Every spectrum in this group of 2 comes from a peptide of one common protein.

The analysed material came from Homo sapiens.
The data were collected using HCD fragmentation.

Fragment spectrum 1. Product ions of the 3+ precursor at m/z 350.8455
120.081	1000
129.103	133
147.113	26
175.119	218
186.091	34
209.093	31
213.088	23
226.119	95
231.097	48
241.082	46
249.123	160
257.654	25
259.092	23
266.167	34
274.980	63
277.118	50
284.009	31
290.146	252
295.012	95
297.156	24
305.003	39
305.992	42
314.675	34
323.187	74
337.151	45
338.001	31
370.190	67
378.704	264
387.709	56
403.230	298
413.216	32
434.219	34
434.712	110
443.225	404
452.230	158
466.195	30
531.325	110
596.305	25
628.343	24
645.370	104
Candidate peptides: {"FEENKIDR": "99%"}
Assignments:
imm F	120.081
y_1	175.119
int(EE-28)	231.097
int(EE-18)	241.082
a_2	249.123
y_4-17^2+	257.654
int(EE)	259.092
y_4^2+	266.167
b_2	277.118
y_2	290.146
y_5-17^2+	314.675
y_5^2+	323.187
y_6-18^2+	378.704
y_6^2+	387.709
y_3	403.230
y_7-18^2+	443.225
y_7^2+	452.230
y_4	531.325
y_5-17	628.343
y_5	645.370

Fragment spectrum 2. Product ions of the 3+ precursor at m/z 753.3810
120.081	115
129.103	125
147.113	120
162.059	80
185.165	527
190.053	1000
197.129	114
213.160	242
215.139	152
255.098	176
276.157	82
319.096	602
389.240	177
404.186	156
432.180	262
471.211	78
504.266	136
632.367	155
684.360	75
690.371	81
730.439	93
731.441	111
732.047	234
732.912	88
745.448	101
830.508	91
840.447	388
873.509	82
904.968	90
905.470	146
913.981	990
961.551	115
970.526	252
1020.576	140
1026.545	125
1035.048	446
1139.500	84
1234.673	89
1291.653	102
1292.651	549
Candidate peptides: {"(+42.01)-M(+15.99)EIFSETKDVFQLKDLEK": "99%"}
Assignments:
imm F	120.081
y_1-18	129.103
y_1	147.113
a_1	162.059
b_1	190.053
b_2-64	255.098
y_2	276.157
b_2	319.096
y_3	389.240
a_3	404.186
b_3	432.180
y_4	504.266
y_5	632.367
y_17^3+	690.371
prec-64^3+	732.047
y_6	745.448
y_14^2+	840.447
y_7	873.509
y_15-18^2+	904.968
y_15-17^2+	905.470
y_15^2+	913.981
y_16^2+	970.526
y_8	1020.576
y_17-17^2+	1026.545
y_17^2+	1035.048
b_9	1139.500
y_10	1234.673

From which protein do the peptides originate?
Meiotic nuclear division protein 1 homolog (MND1, Q9BWT6).

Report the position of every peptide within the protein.
MEIFSETKDVFQLKDLEK (17-34), FEENKIDR (186-193).

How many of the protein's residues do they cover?
26 of 205 residues; coverage 13%.